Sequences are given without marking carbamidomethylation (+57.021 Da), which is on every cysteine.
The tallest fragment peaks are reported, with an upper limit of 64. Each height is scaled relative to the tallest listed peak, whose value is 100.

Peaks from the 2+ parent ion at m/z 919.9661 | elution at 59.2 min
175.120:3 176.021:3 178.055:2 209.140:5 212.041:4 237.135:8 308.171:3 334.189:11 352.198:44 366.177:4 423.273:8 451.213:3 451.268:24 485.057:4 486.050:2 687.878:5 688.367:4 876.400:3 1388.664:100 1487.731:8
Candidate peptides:
1. ITHVPTNTVVACQNER | 0.90
Calculated monoisotopic mass: 1837.9105 Da
Error: +3.9 ppm
Bond coverage: 4 of 15
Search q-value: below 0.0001
Species: Pseudomonas aeruginosa
Neutral mass: 1837.918 Da
Stretches of unproven order: I1-H3, P5-V9, V10-E15
Interpreted peaks: 175.12 is y1, 209.14 is int(HV-28), 237.14 is int(HV), 334.19 is b3-18, 352.20 is b3, 423.27 is a4, 451.27 is b4, 876.40 is y7, 1388.66 is y12, 1487.73 is y13

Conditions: Sample species: Pseudomonas aeruginosa PAO1. Sample conditions: strain: PAO1; material: cell lysate; medium: iron-starvation medium. The peptides come from proteins digested with trypsin. Source instrument: Q Exactive.